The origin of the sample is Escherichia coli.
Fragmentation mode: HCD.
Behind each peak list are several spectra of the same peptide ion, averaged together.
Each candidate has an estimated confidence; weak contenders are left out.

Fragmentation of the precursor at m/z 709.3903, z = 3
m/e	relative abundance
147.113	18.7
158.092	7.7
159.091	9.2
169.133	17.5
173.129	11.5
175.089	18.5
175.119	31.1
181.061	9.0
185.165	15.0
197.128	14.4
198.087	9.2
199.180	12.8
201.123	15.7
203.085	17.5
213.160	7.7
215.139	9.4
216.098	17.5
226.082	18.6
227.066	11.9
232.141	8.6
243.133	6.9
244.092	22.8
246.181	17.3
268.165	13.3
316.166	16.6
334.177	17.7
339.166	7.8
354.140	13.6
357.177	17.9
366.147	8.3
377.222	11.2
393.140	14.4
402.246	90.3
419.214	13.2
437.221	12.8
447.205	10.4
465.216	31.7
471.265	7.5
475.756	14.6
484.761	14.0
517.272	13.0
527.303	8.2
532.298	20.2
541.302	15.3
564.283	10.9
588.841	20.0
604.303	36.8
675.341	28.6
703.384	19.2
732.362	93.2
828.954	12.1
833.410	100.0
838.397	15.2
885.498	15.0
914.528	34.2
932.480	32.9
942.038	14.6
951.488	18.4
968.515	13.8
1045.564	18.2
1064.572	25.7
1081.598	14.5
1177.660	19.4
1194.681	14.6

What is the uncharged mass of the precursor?
A neutral mass of 2125.149 Da follows from (m/z − 1.00728) × 3.

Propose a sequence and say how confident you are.
1. QDLLNDRIILVTGASDGIGR (prob. 99%)

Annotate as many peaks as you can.
m/z 833.41: y9+
m/z 732.36: y8+
m/z 402.25: y4+
m/z 604.30: y6+
m/z 932.48: y10+
m/z 175.12: y1+
m/z 675.34: y7+
m/z 1064.57: b9-NH3+
m/z 244.09: b2+
m/z 532.30: b9-H2O++
m/z 588.84: b10-H2O++
m/z 1177.66: b10-NH3+
m/z 703.38: precursor-H2O+++
m/z 226.08: b2-H2O+
m/z 951.49: b8-NH3+
m/z 1045.56: y11+
m/z 357.18: b3+
m/z 216.10: a2+
m/z 201.12: int VT
m/z 541.30: b9++
m/z 838.40: b7-NH3+
m/z 885.50: y17++
m/z 185.17: int LV-CO
m/z 1194.68: b10+
m/z 942.04: y18++
m/z 475.76: b8-H2O++
m/z 1081.60: b9+
m/z 484.76: b8++
m/z 968.52: b8+
m/z 419.21: b7-H2O++
m/z 517.27: y5+
m/z 828.95: y16++
m/z 227.07: b2-NH3+
m/z 173.13: int VT-CO
m/z 232.14: y2+
m/z 339.17: b3-H2O+
m/z 158.09: y1-NH3+
m/z 213.16: int LV

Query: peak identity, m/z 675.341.
The ion at m/z 675.341 is y7+, corresponding to the last 7 residues (ASDGIGR), charge 1+.

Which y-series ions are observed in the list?
y1, y2, y4, y5, y6, y7, y8, y9, y10, y11, y16, y17 and y18.

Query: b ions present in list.
b2, b3, b8, b9 and b10.

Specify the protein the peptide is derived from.
Uncharacterized oxidoreductase YciK (yciK, P31808), residues 7 to 26.